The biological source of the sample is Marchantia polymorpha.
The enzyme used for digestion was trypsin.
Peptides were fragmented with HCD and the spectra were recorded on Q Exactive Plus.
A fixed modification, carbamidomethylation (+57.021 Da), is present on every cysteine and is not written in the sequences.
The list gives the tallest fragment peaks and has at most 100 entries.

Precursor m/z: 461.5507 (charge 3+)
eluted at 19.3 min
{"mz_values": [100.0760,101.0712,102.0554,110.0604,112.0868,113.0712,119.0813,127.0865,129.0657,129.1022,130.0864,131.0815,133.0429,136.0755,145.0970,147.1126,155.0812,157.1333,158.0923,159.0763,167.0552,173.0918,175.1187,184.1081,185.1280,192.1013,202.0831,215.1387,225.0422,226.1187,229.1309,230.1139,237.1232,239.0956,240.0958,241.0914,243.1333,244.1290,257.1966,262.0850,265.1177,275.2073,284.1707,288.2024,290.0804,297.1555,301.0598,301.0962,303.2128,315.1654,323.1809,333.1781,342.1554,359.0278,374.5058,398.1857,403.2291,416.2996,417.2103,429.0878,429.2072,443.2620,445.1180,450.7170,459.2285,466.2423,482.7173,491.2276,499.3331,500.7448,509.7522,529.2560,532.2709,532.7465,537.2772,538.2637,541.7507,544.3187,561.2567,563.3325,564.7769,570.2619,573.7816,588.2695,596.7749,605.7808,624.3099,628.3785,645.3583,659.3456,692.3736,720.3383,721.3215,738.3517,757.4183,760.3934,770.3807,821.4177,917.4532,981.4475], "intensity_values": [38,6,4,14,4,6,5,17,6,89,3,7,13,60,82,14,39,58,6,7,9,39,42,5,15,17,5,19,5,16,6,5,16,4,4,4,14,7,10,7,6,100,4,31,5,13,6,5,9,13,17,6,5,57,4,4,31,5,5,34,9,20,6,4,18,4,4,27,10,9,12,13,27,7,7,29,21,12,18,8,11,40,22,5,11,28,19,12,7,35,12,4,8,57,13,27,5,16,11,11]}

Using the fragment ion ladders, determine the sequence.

The precursor ion at m/z 461.5507 carries charge 3+, so its neutral mass is 1381.630 Da.

The y ions, taken from the C-terminus, build up from water plus a proton (19.018):
y1 175.1187: +156.1009 = R
y2 303.2128: +128.0941 = K
y3 416.2996: +113.0868 = L/I
y4 563.3325: +147.0329 = M(+15.99)
y5 692.3736: +129.0411 = E
y6 821.4177: +129.0441 = E
y7 981.4475: +160.0298 = C(+57.02)
Delta mass, final y ion to intact peptide (MH+): 401.19 = a gap that this step does not resolve

We read the b series from the N-terminus, starting from a proton (1.007):
b2 173.0918: +172.0845 = a gap that fits A + T (order open)
b3 244.1290: +71.0372 = A

Across the two ladders, b 244.1290 to the complement of y 981.4475: 158.07 = a gap that fits A + S, or G + T (order open)

These singly charged ions give only part of the sequence: [gap 172.0845]A[gap 158.07]CEEM[Oxidation]LKR. I and L are not distinguished.

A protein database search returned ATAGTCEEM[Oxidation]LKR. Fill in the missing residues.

- AT: calculated 172.085, observed 172.0845
- GT: calculated 158.069, observed 158.07
Whole peptide: calculated 1381.633 Da, measured 1381.630.

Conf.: 99%
Marked peaks: 175.1187 -> y1, 303.2128 -> y2, 416.2996 -> y3, 563.3325 -> y4, 692.3736 -> y5, 821.4177 -> y6, 981.4475 -> y7, 491.2276 -> y7++, 541.7507 -> y8++, 570.2619 -> y9++, 605.7808 -> y10++, 173.0918 -> b2, 244.1290 -> b3, 158.0923 -> y1-NH3, 499.3331 -> y4-CH4SO, 628.3785 -> y5-CH4SO, 757.4183 -> y6-CH4SO, 917.4532 -> y7-CH4SO, 459.2285 -> y7-CH4SO++, 482.7173 -> y7-NH3++, 509.7522 -> y8-CH4SO++, 532.7465 -> y8-H2O++, 538.2637 -> y9-CH4SO++, 561.2567 -> y9-H2O++, 573.7816 -> y10-CH4SO++, 596.7749 -> y10-H2O++, 155.0812 -> b2-H2O, 226.1187 -> b3-H2O, 145.0970 -> a2, 230.1139 -> int(TAG), 102.0554 -> Imm-E, 112.0868 -> Imm-R-NH3, 133.0429 -> Imm-C(cam)